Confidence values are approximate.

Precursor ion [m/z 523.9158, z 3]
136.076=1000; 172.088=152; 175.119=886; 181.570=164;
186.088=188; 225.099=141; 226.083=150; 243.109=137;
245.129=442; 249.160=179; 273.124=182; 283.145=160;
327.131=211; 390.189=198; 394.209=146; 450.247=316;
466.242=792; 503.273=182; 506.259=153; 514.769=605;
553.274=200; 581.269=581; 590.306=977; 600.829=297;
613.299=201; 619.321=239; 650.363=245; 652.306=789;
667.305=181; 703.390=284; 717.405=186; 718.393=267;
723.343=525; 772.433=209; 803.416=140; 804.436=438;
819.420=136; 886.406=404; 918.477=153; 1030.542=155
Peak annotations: 175.119 (y1+) | 466.242 (y4+) | 581.269 (y5+) | 652.306 (y6+) | 723.343 (y7+) | 886.406 (y8+) | 186.088 (b2+) | 613.299 (b6+) | 667.305 (b7-NH3+) | 136.076 (immonium Y)
Rank 1: ANELNAAYAADGYAR
P(correct): 99%
Chemical formula: C67H100N20O24
Calculated mass: 1568.7219 Da
Share of listed intensity explained: 43%
Backbone bonds with an ion: 8 of 14
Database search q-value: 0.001
Measured neutral mass: 1568.726 Da
Order not fixed by the main ion series: A1-N2, E3-A6, G12-A14

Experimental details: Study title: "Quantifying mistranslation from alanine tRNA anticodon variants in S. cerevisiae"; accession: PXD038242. Sample source (organism): Saccharomyces cerevisiae. Recorded for this sample: material: cells; medium: medium lacking leucine and uracil. Proteins were proteolysed with trypsin. The instrument was Orbitrap Eclipse, and the fragmentation method was HCD.